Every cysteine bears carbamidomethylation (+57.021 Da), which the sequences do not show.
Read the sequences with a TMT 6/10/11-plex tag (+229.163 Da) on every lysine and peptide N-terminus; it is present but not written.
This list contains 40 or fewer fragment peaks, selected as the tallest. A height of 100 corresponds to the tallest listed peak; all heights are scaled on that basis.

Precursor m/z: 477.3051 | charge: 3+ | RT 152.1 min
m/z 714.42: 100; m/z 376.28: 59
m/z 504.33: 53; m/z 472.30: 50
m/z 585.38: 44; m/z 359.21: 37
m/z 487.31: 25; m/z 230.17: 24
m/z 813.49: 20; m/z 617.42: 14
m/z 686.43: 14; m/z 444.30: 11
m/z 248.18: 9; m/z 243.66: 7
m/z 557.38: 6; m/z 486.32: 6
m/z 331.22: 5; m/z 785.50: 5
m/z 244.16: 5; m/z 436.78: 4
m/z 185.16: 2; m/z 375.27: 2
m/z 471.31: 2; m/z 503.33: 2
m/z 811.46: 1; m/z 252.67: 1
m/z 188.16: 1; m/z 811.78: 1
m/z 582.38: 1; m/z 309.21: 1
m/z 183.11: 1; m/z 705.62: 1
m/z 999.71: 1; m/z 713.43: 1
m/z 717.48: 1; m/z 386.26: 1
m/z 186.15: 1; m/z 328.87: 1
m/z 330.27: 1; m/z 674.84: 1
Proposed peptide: EIIEVLQK (99%)
Modifications: only the fixed ones
Formula: C60[13C]8H118N12[15N]2O18
Calculated monoisotopic mass: 1428.8958 Da
Mass error: -1.6 ppm
Explained intensity: 92%
Bonds covered: 7 of 7
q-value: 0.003
From protein: Pumilio homolog 3 (PUM3, Q15397)
Residues the ladder does not order: none
Ions assigned:
m/z 714.42: 100 b4; m/z 376.28: 59 y1
m/z 504.33: 53 y2; m/z 472.30: 50 b2
m/z 585.38: 44 b3; m/z 359.21: 37 b1
m/z 487.31: 25 y2-17; m/z 230.17: 24 cleaved tag
m/z 813.49: 20 b5; m/z 617.42: 14 y3
m/z 686.43: 14 a4; m/z 444.30: 11 a2
m/z 248.18: 9 unknown; m/z 243.66: 7 unknown
m/z 557.38: 6 a3; m/z 486.32: 6 y2-18
m/z 331.22: 5 a1; m/z 785.50: 5 a5
m/z 244.16: 5 y2-17^2; m/z 436.78: 4 unknown
m/z 185.16: 2 unknown; m/z 375.27: 2 unknown
m/z 471.31: 2 unknown; m/z 503.33: 2 unknown
m/z 811.46: 1 unknown; m/z 252.67: 1 y2^2
m/z 188.16: 1 unknown; m/z 811.78: 1 unknown
m/z 582.38: 1 unknown; m/z 309.21: 1 y3^2
m/z 183.11: 1 unknown; m/z 705.62: 1 unknown
m/z 999.71: 1 unknown; m/z 713.43: 1 unknown
m/z 717.48: 1 unknown; m/z 386.26: 1 unknown
m/z 186.15: 1 unknown; m/z 328.87: 1 unknown
m/z 330.27: 1 unknown; m/z 674.84: 1 unknown

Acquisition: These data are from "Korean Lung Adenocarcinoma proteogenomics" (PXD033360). Taxon: Homo sapiens. Sample conditions: material: lung tissue; clinical group: never-smoker lung adenocarcinoma without EGFR or ALK alteration; extract: tryptic peptides, high-pH reversed-phase fraction, global proteome; fraction: 3. Cleavage enzyme: trypsin. Spectra were acquired by HCD fragmentation; the instrument was Q Exactive.